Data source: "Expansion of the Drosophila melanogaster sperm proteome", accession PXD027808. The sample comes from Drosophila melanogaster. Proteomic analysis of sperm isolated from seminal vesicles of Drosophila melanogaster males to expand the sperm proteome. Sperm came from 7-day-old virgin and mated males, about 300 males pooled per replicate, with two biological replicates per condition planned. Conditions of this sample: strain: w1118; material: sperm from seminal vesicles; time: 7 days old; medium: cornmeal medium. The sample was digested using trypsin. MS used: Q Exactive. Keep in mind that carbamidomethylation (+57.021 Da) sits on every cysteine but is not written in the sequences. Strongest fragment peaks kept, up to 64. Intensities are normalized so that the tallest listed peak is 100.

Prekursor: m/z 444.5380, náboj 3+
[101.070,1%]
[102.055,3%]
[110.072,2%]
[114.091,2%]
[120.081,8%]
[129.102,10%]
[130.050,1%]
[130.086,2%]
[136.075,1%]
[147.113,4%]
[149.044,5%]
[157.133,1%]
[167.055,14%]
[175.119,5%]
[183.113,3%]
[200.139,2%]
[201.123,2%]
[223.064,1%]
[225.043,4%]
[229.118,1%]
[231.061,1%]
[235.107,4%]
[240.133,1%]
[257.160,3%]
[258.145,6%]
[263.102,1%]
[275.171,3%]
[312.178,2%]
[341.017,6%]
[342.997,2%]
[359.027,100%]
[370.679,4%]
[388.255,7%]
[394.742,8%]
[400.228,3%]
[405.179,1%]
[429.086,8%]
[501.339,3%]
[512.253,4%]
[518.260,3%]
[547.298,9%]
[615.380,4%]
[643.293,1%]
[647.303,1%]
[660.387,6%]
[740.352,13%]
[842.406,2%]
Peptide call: LDDFTPMAEHR
ID confidence: 99%
PTMs: none | Theoretical neutral mass: 1330.5976 Da | Backbone bonds with an ion: 6 of 10 | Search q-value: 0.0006 | Source protein: Dynein-1, subspecies f (Dhc98D, Q9VAV5) | Position in protein: 548-558 | Organism: Drosophila melanogaster | Neutral mass: 1330.592 Da | Stretches of unproven order: L1-D2, D3-T5, A8-E9
Fragment matches:
mz,ion
102.06,imm. E
110.07,imm. H
120.08,imm. F
175.12,y1+
201.12,a2+
229.12,b2+
312.18,y2+
370.68,y6++
512.25,y4+
643.29,y5+
740.35,y6+
Likely co-fragmented peptide: M(+15.99)KELEANLLQK, 3+, precursor 444.91. Ions: y1+ 147.11, y2+ 275.17, y3+ 388.26, b3+ 405.18, y4+ 501.34, b4+ 518.26, y5+ 615.38, b5+ 647.30